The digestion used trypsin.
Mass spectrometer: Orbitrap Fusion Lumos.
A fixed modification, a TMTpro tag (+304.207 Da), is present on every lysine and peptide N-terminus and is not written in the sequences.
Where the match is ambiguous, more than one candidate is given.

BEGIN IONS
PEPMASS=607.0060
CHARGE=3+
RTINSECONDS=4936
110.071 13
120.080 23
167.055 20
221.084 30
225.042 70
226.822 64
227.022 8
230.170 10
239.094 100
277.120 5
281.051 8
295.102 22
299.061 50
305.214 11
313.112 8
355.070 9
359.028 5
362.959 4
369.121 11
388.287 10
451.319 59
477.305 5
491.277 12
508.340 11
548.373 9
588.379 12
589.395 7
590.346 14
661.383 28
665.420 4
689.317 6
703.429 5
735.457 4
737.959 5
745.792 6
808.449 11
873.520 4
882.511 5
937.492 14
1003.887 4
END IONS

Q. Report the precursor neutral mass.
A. In daltons, 1817.996, from (m/z − 1.00728) × 3.

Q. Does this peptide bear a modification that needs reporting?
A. No reportable modification.

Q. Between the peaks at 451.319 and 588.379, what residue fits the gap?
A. The spacing of 137.060 matches histidine (H), whose residue mass is 137.059.

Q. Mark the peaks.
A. 451.319 y(1) | 588.379 y(2) | 882.511 y(4) | 491.277 b(2) | 590.346 b(3) | 661.383 b(4) | 808.449 b(5) | 937.492 b(6) | 110.071 imm. H | 120.080 imm. F | 305.214 cleaved tag

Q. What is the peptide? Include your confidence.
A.
  ADVAFEFFHK, 99%

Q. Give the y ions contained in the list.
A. y1, y2 and y4.

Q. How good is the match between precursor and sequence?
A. From the calculated m/z, 607.0060, an error of 0.0 ppm follows.

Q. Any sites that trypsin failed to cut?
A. None present.